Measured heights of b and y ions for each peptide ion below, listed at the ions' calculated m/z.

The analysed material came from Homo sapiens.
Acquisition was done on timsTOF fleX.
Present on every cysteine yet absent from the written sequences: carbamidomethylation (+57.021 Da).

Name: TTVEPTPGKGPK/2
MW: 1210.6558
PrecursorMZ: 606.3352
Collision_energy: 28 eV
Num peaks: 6
431.214 76 b4+
583.356 63 y6+
781.457 91 y8+
910.499 100 y9+
911.483 37 b9+
1009.568 97 y10+

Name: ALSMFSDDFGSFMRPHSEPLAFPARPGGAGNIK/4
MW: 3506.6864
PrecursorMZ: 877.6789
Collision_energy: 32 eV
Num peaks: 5
272.160 75 b3+
403.201 100 b4+
550.269 81 b5+
958.510 33 y19++
1398.157 11 b25++

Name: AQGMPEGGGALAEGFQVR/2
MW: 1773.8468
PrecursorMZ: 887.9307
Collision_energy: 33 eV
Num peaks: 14
257.124 100 b3+
274.187 69 y2+
388.165 64 b4+
402.246 45 y3+
606.336 41 y5+
614.260 56 b6+
735.378 48 y6+
806.416 60 y7+
856.362 9 b10+
919.500 25 y8+
969.446 49 b11+
1047.558 38 y10+
1290.644 35 y13+
1387.696 44 y14+

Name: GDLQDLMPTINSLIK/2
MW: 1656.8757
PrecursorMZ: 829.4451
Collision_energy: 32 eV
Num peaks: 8
414.198 84 b4+
574.356 34 y5+
642.309 42 b6+
773.350 81 b7+
788.488 46 y7+
885.540 74 y8+
1016.581 100 y9+
1244.692 50 y11+

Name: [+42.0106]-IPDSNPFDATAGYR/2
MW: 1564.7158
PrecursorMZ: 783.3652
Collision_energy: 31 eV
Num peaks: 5
567.289 80 y5+
569.257 100 b5+
997.474 31 y9+
999.442 33 b9+
1111.517 44 y10+

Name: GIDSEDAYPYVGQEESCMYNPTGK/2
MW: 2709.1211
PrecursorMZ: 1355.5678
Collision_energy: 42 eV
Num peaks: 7
402.235 91 y4+
617.241 100 b6+
688.278 76 b7+
851.342 16 b8+
948.395 76 b9+
1315.529 62 y11+
1500.609 40 y13+

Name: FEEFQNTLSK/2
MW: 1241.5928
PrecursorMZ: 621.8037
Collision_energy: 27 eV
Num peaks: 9
234.145 56 y2+
277.118 100 b2+
406.161 48 b3+
553.229 50 b4+
562.320 65 y5+
690.378 17 y6+
837.446 42 y7+
966.489 81 y8+
1095.532 49 y9+

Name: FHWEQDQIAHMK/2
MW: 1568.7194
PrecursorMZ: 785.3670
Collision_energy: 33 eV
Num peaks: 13
285.135 94 b2+
471.214 44 b3+
486.249 38 y4+
600.257 69 b4+
727.392 48 y6+
842.419 52 y7+
843.342 100 b6+
970.477 67 y8+
971.401 18 b7+
1084.485 11 b8+
1099.520 45 y9+
1155.522 32 b9+
1285.599 26 y10+

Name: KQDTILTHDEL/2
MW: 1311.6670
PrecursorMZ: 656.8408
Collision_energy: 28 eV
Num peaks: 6
586.320 100 b5+
699.404 48 b6+
800.451 22 b7+
937.510 46 b8+
1052.537 100 b9+
1056.521 56 y9+